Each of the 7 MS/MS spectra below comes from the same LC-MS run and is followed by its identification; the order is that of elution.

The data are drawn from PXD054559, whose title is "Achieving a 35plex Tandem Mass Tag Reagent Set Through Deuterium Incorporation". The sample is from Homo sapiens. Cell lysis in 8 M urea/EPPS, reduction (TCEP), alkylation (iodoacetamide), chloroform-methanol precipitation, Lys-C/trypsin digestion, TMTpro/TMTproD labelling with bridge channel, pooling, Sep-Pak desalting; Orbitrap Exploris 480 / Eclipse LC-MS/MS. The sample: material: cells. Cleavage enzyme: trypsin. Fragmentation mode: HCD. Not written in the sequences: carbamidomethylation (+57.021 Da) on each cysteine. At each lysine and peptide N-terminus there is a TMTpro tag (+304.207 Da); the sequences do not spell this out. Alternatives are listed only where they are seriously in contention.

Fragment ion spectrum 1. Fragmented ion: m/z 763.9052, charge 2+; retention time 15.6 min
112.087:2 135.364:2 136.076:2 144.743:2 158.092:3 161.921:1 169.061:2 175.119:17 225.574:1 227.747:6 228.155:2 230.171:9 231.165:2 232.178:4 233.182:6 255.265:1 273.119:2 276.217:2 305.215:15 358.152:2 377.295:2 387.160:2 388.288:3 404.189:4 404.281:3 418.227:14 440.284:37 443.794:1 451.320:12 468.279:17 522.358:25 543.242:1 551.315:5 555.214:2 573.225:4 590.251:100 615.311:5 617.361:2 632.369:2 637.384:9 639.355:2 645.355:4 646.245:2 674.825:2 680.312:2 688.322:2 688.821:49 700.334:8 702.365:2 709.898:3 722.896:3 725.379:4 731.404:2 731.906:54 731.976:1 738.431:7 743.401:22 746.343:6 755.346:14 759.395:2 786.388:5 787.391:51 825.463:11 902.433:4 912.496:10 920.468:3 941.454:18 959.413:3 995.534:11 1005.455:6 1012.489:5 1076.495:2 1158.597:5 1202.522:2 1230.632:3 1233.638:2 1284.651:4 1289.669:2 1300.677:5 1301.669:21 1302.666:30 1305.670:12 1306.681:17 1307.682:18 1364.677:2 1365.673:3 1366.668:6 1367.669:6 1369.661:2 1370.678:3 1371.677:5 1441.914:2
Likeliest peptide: YM[+15.9949]SSTDAK [high, 99%]
Marked peaks: Y immonium (136.076), tag ion (305.215), a1 (440.284), y1 (451.320), b1 (468.279), y2 (522.358), b2-CH4SO (551.315), b2 (615.311), y3 (637.384), b4-CH4SO (725.379), precursor-CH4SO^2 (731.906), y4 (738.431), y5 (825.463), y6 (912.496), b6-CH4SO (941.454), y7-CH4SO (995.534), b6 (1005.455), b7-CH4SO (1012.489), b7 (1076.495)

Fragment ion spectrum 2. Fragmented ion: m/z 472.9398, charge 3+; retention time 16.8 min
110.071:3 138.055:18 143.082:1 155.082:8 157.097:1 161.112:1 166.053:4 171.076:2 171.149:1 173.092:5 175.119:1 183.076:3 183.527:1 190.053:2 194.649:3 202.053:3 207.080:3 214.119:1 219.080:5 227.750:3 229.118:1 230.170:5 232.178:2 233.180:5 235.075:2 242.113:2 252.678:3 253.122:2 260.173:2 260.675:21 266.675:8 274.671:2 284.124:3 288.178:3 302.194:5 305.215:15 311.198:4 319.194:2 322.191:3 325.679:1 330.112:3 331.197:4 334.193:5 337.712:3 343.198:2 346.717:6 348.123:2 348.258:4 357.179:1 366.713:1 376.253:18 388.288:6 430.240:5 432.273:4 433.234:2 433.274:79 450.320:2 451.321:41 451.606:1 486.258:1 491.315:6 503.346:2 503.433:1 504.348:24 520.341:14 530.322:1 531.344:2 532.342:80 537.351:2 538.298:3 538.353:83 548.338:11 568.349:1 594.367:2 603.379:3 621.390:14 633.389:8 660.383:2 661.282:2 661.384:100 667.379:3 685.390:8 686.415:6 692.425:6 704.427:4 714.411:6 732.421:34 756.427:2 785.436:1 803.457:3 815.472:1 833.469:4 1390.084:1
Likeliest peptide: AGVEAM[+15.9949]SK [high, 99%]
Marked peaks: internal GV (157.097), internal M[+15.9949]S-CO (207.080), internal AM[+15.9949] (219.080), internal VE (229.118), internal M[+15.9949]S (235.075), y2-H2O^2 (260.675), tag ion (305.215), y3-CH4SO^2 (311.198), internal EAM[+15.9949]-H2O (330.112), y3-H2O^2 (334.193), y3^2 (343.198), internal EAM[+15.9949] (348.123), a1 (348.258), internal GVEA (357.179), b1 (376.253), b2 (433.274), y1 (451.321), precursor-CH4SO^3 (451.606), a3 (504.348), y2-H2O (520.341), b3 (532.342), y2 (538.353), y3-CH4SO (621.390), a4 (633.389), b4 (661.384), y3-H2O (667.379), y3 (685.390), y4-CH4SO (692.425), a5 (704.427), b5-H2O (714.411), b5 (732.421), y4 (756.427)

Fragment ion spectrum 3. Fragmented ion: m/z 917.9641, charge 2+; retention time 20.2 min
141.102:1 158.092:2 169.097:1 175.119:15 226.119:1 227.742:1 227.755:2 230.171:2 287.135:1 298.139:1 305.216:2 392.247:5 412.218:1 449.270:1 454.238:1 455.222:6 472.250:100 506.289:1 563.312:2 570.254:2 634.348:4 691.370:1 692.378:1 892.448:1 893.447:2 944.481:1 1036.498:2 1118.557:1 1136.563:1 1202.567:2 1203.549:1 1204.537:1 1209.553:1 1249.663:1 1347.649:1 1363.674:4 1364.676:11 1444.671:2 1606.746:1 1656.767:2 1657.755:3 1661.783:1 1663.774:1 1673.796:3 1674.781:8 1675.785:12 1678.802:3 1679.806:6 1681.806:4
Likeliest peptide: SGGGAGSNGSVLDPAER [high, 99%]
Marked peaks: internal PA-CO (141.102), y1-NH3 (158.092), internal PA (169.097), y1 (175.119), y2-NH3 (287.135), internal PAE (298.139), tag ion (305.216), b1 (392.247), b2 (449.270), y4-H2O (454.238), y4-NH3 (455.222), y4 (472.250), b3 (506.289), b4 (563.312), y5-NH3 (570.254), b5 (634.348), b6 (691.370), b8 (892.448), b10 (1036.498), b13 (1363.674)

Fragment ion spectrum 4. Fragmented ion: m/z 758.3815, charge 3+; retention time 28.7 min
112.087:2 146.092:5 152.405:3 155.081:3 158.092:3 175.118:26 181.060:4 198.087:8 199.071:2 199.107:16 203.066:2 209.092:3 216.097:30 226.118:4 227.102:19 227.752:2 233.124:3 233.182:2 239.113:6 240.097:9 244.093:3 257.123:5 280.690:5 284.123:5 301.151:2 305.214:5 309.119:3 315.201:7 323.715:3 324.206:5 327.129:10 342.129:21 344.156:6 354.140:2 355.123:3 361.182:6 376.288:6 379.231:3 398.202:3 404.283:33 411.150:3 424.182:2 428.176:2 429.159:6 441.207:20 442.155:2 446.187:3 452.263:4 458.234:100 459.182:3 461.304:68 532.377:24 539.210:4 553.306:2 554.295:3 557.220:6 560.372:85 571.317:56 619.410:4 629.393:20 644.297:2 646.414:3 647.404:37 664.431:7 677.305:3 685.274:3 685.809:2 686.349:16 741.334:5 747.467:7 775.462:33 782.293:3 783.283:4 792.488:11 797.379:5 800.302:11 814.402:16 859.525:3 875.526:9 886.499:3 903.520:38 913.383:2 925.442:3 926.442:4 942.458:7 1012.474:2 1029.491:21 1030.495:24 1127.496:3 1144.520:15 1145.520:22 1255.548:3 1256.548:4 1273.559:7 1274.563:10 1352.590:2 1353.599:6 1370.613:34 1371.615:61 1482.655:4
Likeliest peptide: VGVSQQPEDSQQDLPGER [high, 99%]
Marked peaks: R-NH3 immonium (112.087), internal PG (155.081), y1-NH3 (158.092), y1 (175.118), internal SQ-H2O (198.087), internal PE-CO (199.107), internal DS (203.066), internal PE-H2O (209.092), internal SQ (216.097), internal QP (226.118), internal PE (227.102), internal QD (244.093), internal QQ (257.123), internal PGE (284.123), tag ion (305.214), internal PED (342.129), y3-NH3 (344.156), y3 (361.182), a1 (376.288), b1 (404.283), internal PEDS (429.159), y4-NH3 (441.207), y4 (458.234), internal DSQQ (459.182), b2 (461.304), a3 (532.377), y5-H2O (553.306), y5-NH3 (554.295), internal PEDSQ (557.220), b3 (560.372), y5 (571.317), a4 (619.410), b4-H2O (629.393), b4 (647.404), y12-NH3^2 (677.305), internal PEDSQQ (685.274), y12^2 (685.809), y6 (686.349), y13-NH3^2 (741.334), a5 (747.467), b5 (775.462), y7-NH3 (797.379), y7 (814.402), a6 (875.526), b6-NH3 (886.499), b6 (903.520), y8-NH3 (925.442), y8-NH3 iso1 (926.442), y8 (942.458), y9-NH3 (1012.474), y9 (1029.491), y9 iso1 (1030.495), y10-NH3 (1127.496), y10 (1144.520), y11-H2O (1255.548), y11-NH3 (1256.548), y11 (1273.559), y11 iso1 (1274.563), y12-H2O (1352.590), y12-NH3 (1353.599), y12 (1370.613)

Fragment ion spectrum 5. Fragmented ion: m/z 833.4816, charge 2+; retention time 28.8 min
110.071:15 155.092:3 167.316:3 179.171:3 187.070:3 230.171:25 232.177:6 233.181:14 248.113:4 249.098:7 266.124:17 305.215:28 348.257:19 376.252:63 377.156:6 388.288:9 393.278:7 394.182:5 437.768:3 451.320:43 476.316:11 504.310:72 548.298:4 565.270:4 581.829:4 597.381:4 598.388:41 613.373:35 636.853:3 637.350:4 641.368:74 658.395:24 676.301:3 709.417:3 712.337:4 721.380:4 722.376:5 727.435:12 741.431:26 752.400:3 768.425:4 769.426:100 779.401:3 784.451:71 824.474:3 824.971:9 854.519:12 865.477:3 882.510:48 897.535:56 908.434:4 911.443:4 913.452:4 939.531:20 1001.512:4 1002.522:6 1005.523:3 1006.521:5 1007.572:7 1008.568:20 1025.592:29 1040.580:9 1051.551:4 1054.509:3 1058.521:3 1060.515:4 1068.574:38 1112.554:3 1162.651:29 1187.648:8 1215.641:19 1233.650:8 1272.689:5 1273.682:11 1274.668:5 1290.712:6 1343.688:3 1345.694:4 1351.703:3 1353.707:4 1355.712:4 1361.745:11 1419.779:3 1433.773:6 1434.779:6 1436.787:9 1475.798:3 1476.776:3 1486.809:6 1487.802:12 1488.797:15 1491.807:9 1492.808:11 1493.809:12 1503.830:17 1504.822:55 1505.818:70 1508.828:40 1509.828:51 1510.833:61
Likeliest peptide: AQHQLGEFK [high, 99%]
Marked peaks: H immonium (110.071), internal GE (187.070), internal QH (266.124), tag ion (305.215), a1 (348.257), b1 (376.252), internal QHQ (394.182), y1 (451.320), a2 (476.316), b2 (504.310), y7^2 (581.829), y2 (598.388), a3 (613.373), y8-H2O^2 (636.853), y8-NH3^2 (637.350), b3 (641.368), y3-H2O (709.417), y3 (727.435), a4 (741.431), b4-NH3 (752.400), b4 (769.426), y4 (784.451), precursor-H2O^2 (824.474), precursor-NH3^2 (824.971), a5 (854.519), b5-NH3 (865.477), b5 (882.510), y5 (897.535), b6 (939.531), y6-NH3 (1008.568), y6 (1025.592), a7 (1040.580), b7-NH3 (1051.551), b7 (1068.574), y7 (1162.651), a8 (1187.648), b8 (1215.641), y8-H2O (1272.689), y8-NH3 (1273.682), y8 (1290.712)

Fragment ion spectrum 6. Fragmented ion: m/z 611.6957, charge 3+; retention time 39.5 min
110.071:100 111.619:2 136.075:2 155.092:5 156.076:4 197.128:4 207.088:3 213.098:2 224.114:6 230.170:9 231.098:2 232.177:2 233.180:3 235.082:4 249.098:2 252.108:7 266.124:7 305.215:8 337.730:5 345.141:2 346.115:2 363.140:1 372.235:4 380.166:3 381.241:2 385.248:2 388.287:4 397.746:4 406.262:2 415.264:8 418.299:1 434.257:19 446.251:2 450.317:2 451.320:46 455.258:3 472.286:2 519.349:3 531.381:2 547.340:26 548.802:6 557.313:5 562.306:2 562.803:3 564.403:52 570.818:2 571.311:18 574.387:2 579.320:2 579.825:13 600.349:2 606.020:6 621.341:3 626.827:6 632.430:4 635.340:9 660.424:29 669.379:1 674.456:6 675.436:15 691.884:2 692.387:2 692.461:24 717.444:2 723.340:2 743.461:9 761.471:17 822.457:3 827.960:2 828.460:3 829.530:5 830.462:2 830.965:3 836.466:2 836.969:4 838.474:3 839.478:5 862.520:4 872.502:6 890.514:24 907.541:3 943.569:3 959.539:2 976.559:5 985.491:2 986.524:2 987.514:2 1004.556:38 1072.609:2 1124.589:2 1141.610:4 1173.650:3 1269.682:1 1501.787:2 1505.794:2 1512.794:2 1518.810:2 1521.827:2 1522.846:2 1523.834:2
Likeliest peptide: ELLTENHQLK [high, 99%]
Marked peaks: H immonium (110.071), internal NH-CO (224.114), internal TE (231.098), internal NH (252.108), internal HQ (266.124), tag ion (305.215), internal TEN (345.141), internal NHQ (380.166), a1 (406.262), y4^2 (415.264), b1 (434.257), y1 (451.320), y5^2 (472.286), a2 (519.349), b2 (547.340), b7-H2O^2 (562.306), b7-NH3^2 (562.803), y2 (564.403), b7^2 (571.311), precursor-NH3^3 (606.020), b8-NH3^2 (626.827), a3 (632.430), b8^2 (635.340), b3 (660.424), y3-H2O (674.456), y3-NH3 (675.436), b9^2 (691.884), b9^2 iso1 (692.387), y3 (692.461), b4-H2O (743.461), b4 (761.471), a5 (862.520), b5-H2O (872.502), b5 (890.514), y5 (943.569), a6 (976.559), b6 (1004.556), y6 (1072.609), b7-NH3 (1124.589), b7 (1141.610), y7 (1173.650), b8 (1269.682)

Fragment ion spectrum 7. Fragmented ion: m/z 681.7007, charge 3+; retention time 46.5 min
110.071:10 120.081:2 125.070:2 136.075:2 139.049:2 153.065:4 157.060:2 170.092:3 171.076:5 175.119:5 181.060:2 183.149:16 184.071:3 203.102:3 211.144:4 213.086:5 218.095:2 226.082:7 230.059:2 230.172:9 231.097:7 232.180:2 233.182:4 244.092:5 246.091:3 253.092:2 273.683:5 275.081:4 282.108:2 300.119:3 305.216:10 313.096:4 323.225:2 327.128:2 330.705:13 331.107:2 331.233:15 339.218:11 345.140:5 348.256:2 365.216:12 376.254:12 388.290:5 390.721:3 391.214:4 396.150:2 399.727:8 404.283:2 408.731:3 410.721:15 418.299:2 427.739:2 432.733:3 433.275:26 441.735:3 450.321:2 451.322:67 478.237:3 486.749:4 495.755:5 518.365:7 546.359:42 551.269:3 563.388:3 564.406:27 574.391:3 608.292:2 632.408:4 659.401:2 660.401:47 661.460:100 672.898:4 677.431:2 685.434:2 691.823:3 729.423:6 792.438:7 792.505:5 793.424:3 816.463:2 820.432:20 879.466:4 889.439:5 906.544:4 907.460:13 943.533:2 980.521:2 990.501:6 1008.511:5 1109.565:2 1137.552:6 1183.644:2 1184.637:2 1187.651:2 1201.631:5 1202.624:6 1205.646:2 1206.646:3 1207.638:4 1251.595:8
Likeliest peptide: AGLNCSTENMPIK [high, 99%]
Marked peaks: internal PI-CO (183.149), internal TE-CO (203.102), internal PI (211.144), internal TE-H2O (213.086), internal NM-CO (218.095), internal EN-H2O (226.082), internal TE (231.097), internal EN (244.092), internal NM (246.091), internal NC (275.081), tag ion (305.216), y3^2 (331.233), internal TEN (345.140), a1 (348.256), b1 (376.254), b2 (433.275), y1 (451.322), a3 (518.365), b3 (546.359), y2 (564.406), a4 (632.408), b4 (660.401), y3 (661.460), a5 (792.438), y4 (792.505), b5 (820.432), a6 (879.466), y5 (906.544), b6 (907.460), a7 (980.521), b7-H2O (990.501), b7 (1008.511), a8 (1109.565), b8 (1137.552), y8-H2O (1205.646), y8-NH3 (1206.646), b9 (1251.595)